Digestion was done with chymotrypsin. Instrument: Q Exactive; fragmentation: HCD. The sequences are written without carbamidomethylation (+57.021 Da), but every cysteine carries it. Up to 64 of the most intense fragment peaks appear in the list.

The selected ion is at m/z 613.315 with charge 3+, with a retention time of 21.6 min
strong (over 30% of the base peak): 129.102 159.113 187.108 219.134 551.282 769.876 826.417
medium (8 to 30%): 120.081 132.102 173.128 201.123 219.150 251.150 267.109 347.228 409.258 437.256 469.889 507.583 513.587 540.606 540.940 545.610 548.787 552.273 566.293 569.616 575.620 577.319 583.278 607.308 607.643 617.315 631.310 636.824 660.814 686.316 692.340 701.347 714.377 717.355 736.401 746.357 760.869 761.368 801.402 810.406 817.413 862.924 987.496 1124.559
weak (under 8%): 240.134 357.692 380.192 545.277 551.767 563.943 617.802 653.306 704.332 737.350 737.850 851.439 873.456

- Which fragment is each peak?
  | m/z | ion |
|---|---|
| 132.10 | y1 |
| 159.11 | a2 |
| 187.11 | b2 |
| 201.12 | y2-H2O |
| 219.13 | y2 |
| 251.15 | internal LH |
| 267.11 | internal HE |
| 347.23 | y3 |
| 357.69 | y6²⁺ |
| 380.19 | internal LHE |
| 513.59 | y13³⁺ |
| 551.28 | y14³⁺ |
| 551.77 | y9²⁺ |
| 552.27 | y9²⁺ isotope |
| 566.29 | b5 |
| 577.32 | y5 |
| 607.31 | prec-H2O³⁺ |
| 607.64 | prec-NH3³⁺ |
| 631.31 | b11²⁺ |
| 636.82 | y11²⁺ |
| 692.34 | y12-H2O²⁺ |
| 701.35 | y12²⁺ |
| 714.38 | y6 |
| 736.40 | b7 |
| 737.35 | b13-H2O²⁺ |
| 737.85 | b13-NH3²⁺ |
| 746.36 | b13²⁺ |
| 760.87 | y13-H2O²⁺ |
| 761.37 | y13-NH3²⁺ |
| 769.88 | y13²⁺ |
| 801.40 | b14-H2O²⁺ |
| 810.41 | b14²⁺ |
| 817.41 | y14-H2O²⁺ |
| 826.42 | y14²⁺ |
| 851.44 | y7 |
| 873.46 | b8 |
| 987.50 | b9 |
| 1124.56 | b10 |

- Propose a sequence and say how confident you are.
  {"SVLHEGLHNHHTEKSL": "firm"}